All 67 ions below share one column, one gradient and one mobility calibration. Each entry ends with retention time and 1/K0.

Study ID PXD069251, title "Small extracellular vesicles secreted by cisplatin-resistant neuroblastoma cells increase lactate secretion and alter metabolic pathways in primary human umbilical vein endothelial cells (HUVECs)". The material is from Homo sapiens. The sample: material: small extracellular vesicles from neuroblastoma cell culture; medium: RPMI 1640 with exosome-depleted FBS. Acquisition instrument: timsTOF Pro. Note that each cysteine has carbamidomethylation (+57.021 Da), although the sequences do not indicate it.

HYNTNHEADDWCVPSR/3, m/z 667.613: 16.3 min, 1/K0 0.838
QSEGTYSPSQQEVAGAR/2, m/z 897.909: 15.3 min, 1/K0 1.070
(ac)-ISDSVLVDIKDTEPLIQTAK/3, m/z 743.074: 48.5 min, 1/K0 1.022
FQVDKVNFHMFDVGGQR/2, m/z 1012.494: 36.9 min, 1/K0 1.162
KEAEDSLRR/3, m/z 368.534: 8.6 min, 1/K0 0.704
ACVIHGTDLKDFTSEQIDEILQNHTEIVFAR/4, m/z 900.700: 49.4 min, 1/K0 1.096
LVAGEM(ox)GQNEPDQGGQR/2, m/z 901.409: 11.5 min, 1/K0 1.057
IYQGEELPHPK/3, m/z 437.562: 16.7 min, 1/K0 0.758
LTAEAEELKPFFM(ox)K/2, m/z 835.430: 33.6 min, 1/K0 1.140
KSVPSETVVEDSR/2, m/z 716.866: 12.4 min, 1/K0 0.983
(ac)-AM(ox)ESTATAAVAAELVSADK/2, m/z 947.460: 46.2 min, 1/K0 1.266
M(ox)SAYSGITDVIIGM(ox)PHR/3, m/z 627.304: 34.1 min, 1/K0 0.900
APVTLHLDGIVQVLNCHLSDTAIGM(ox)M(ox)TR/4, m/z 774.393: 48.9 min, 1/K0 1.004
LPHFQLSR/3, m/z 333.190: 23.0 min, 1/K0 0.699
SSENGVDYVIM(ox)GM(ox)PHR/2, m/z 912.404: 21.3 min, 1/K0 1.134
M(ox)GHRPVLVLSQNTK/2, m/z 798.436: 19.3 min, 1/K0 1.033
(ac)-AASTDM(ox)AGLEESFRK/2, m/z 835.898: 25.8 min, 1/K0 1.101
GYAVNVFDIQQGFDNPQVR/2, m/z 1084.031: 45.5 min, 1/K0 1.188
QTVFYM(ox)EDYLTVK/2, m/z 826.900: 36.5 min, 1/K0 1.079
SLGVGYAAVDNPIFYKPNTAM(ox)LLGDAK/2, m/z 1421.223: 45.4 min, 1/K0 1.404
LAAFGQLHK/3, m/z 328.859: 17.8 min, 1/K0 0.707
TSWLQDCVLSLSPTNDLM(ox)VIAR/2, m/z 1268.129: 56.3 min, 1/K0 1.337
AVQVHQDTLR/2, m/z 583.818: 10.8 min, 1/K0 0.911
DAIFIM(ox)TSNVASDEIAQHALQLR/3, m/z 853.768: 46.3 min, 1/K0 1.095
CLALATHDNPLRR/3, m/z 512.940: 19.2 min, 1/K0 0.801
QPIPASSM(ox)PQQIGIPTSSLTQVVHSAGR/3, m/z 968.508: 38.3 min, 1/K0 1.198
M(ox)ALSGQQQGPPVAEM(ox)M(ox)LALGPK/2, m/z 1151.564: 30.9 min, 1/K0 1.230
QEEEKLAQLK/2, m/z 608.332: 14.4 min, 1/K0 0.951
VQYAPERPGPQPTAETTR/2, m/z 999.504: 15.5 min, 1/K0 1.164
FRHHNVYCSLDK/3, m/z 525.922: 9.7 min, 1/K0 0.798
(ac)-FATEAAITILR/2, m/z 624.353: 51.7 min, 1/K0 0.982
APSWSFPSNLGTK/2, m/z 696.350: 35.8 min, 1/K0 0.976
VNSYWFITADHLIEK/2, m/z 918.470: 44.0 min, 1/K0 1.197
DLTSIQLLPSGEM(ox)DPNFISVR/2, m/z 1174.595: 50.8 min, 1/K0 1.263
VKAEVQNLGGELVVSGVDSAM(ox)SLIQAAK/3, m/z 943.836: 52.8 min, 1/K0 1.211
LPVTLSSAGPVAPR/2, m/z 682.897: 30.7 min, 1/K0 0.982
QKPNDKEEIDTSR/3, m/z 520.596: 7.7 min, 1/K0 0.822
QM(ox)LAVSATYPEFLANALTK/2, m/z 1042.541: 50.1 min, 1/K0 1.241
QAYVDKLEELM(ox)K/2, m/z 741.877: 26.2 min, 1/K0 1.037
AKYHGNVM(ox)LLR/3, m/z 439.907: 12.3 min, 1/K0 0.784
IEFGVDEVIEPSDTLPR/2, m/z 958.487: 44.4 min, 1/K0 1.157
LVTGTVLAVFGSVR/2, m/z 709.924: 48.6 min, 1/K0 1.095
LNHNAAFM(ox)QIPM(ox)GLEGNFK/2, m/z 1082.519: 32.8 min, 1/K0 1.192
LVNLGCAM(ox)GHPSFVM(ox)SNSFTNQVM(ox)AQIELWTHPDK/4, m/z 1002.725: 51.4 min, 1/K0 1.088
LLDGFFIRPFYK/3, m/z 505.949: 47.0 min, 1/K0 0.858
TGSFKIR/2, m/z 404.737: 17.0 min, 1/K0 0.773
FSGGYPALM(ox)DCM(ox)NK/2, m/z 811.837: 23.1 min, 1/K0 1.035
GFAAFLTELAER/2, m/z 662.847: 51.7 min, 1/K0 0.982
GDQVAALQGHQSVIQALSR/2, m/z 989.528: 31.2 min, 1/K0 1.219
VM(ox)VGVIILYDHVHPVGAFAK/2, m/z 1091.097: 40.7 min, 1/K0 1.323
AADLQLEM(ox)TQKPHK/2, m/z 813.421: 11.5 min, 1/K0 1.084
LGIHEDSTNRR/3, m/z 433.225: 9.2 min, 1/K0 0.758
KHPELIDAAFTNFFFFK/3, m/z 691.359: 53.3 min, 1/K0 0.881
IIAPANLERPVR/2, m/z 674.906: 22.6 min, 1/K0 1.002
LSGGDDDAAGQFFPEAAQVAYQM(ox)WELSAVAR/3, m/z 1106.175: 56.9 min, 1/K0 1.083
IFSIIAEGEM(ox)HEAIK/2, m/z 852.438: 32.2 min, 1/K0 1.146
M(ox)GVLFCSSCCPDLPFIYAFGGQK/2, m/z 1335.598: 56.1 min, 1/K0 1.346
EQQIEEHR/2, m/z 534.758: 8.8 min, 1/K0 0.848
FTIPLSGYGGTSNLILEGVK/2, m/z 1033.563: 51.0 min, 1/K0 1.208
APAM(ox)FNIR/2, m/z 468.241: 20.0 min, 1/K0 0.814
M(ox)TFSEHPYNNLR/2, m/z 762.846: 17.2 min, 1/K0 1.017
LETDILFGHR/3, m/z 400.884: 30.9 min, 1/K0 0.745
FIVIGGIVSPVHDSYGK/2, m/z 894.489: 38.5 min, 1/K0 1.211
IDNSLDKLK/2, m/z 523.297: 26.4 min, 1/K0 0.869
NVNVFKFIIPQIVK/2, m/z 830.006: 50.9 min, 1/K0 1.112
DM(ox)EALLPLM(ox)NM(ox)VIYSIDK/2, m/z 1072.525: 49.6 min, 1/K0 1.216
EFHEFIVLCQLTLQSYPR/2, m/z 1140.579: 49.6 min, 1/K0 1.248